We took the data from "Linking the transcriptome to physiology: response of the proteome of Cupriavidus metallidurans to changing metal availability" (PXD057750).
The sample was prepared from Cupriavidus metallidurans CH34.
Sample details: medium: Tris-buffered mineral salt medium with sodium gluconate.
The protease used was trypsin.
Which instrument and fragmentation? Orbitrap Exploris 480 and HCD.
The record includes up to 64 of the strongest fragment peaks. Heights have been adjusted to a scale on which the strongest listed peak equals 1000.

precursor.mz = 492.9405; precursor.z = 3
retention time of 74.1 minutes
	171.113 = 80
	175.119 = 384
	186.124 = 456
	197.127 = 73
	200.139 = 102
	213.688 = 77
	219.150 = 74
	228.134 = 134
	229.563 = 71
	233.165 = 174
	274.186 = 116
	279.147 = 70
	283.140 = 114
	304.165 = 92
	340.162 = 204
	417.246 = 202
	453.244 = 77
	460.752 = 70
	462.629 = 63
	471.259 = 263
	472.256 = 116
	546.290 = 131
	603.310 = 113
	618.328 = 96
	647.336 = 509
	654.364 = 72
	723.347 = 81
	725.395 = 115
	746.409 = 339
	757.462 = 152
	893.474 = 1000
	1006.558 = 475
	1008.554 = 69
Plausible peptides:
- IGDGKIFVTEIER (prob. 99%)
Modifications: none
Formula: C66H109N17O21
Error: +0.9 ppm
Share of listed intensity explained: 65%
Bonds covered: 9 of 12
Source protein: Regulatory protein P-II for glutamine synthetase (glnB, Q1LQK9)
Location: 86-98
Stretches of unproven order: I1-G2, D3-K5
Labelled peaks:
893.474: y7
647.336: y5
1006.558: y8
186.124: int GK
175.119: y1
746.409: y6
471.259: b5
417.246: y3
546.290: y4
304.165: y2
171.113: b2
453.244: b5-H2O